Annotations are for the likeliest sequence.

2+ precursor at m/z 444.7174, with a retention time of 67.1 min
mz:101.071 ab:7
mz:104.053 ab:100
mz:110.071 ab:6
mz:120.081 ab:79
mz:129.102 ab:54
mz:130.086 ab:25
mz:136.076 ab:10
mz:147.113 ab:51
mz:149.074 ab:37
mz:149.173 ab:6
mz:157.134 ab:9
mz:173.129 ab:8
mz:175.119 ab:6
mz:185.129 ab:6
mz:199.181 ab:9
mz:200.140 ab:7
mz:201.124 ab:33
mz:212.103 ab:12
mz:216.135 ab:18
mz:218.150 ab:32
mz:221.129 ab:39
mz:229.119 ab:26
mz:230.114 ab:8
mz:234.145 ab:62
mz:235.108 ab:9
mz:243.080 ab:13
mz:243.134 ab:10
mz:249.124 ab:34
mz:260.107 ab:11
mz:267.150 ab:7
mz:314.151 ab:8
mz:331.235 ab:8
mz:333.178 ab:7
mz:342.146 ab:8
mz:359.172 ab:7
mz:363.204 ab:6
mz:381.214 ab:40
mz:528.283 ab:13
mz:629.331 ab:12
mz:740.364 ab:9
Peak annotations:
mz,ion
101.071,immonium Q
104.053,immonium M
120.081,immonium F
129.102,y1-H2O
130.086,y1-NH3
147.113,y1
212.103,int QT-H2O
216.135,y2-H2O
221.129,int TF-CO
230.114,int QT
234.145,y2
235.108,int FS
243.080,b2-NH3
249.124,int TF
260.107,b2
363.204,y3-H2O
381.214,y3
528.283,y4
629.331,y5
740.364,y6-NH3
Best candidate: MQTFFSK - 99%
Modified residues: none | Calculated monoisotopic mass: 887.4211 Da | Error: -1.0 ppm | Matched intensity: 71% | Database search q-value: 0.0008 | Protein's organism: Fusobacterium nucleatum | Observed mass: 887.420 Da

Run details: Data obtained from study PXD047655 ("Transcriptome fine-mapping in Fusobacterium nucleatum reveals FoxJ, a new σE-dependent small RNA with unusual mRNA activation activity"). Organism: Fusobacterium nucleatum subsp. nucleatum ATCC 23726. Proteolysis was carried out with trypsin. Measured on Orbitrap Fusion (HCD).